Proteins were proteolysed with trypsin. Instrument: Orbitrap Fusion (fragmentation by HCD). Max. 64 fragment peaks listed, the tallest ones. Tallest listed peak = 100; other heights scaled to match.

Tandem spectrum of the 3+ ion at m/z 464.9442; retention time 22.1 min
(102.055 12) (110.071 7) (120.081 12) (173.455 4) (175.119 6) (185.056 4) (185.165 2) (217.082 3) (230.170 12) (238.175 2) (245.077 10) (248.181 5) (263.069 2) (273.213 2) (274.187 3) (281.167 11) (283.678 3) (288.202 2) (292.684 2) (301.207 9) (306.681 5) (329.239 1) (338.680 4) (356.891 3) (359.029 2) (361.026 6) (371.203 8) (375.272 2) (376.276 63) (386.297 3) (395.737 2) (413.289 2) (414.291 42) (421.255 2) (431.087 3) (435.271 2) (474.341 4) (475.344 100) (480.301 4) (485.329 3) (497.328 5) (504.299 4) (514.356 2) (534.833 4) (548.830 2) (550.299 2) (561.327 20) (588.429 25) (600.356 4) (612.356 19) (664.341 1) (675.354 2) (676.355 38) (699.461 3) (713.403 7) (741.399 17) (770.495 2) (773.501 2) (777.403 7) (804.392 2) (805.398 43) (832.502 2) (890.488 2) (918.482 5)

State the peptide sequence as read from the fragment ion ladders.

For the precursor at m/z 464.9442 in charge state 3+, the neutral mass is 1391.811 Da.

y ladder, read from the C-terminal end, beginning with water plus a proton (19.018):
y1 376.276: +357.258 = K(+229.16)
y2 475.344: +99.068 = V
y3 588.429: +113.085 = L/I
y5 832.502: +244.073 = a gap (could be D + E, or M(+15.99) + P, in either order)
From the final y ion to the full peptide (MH+): 560.32 = residues not identified by this step

The b ladder begins at 1.007 (a proton) and is read from the N-terminus:
b1 301.207: +300.200 = A with the terminal +229.16
b2 414.291: +113.084 = L/I
b3 561.327: +147.036 = M(+15.99)
b4 676.355: +115.028 = D
b5 805.398: +129.043 = E
b6 918.482: +113.084 = L/I
Gap between the last b ion and the whole peptide (MH+, less water): 456.33 = a gap (could be K(+229.16) + V, in either order)

Matched to [+229.1629]-ALM[+15.9949]DEIVK[+229.1629], 1391.810 Da calc. The mass differences alone cannot distinguish L from I.

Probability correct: 0.99
Peak assignments:
102.055	imm E
217.082	DE-CO internal
230.170	intact tag
238.175	y2++
245.077	DE internal
263.069	M[+15.9949]D internal
273.213	a1
301.207	b1
376.276	y1
386.297	a2
414.291	b2
475.344	y2
497.328	b3-CH4SO
561.327	b3
588.429	y3
612.356	b4-CH4SO
676.355	b4
699.461	y4-H2O
741.399	b5-CH4SO
777.403	a5
805.398	b5
832.502	y5
890.488	a6
918.482	b6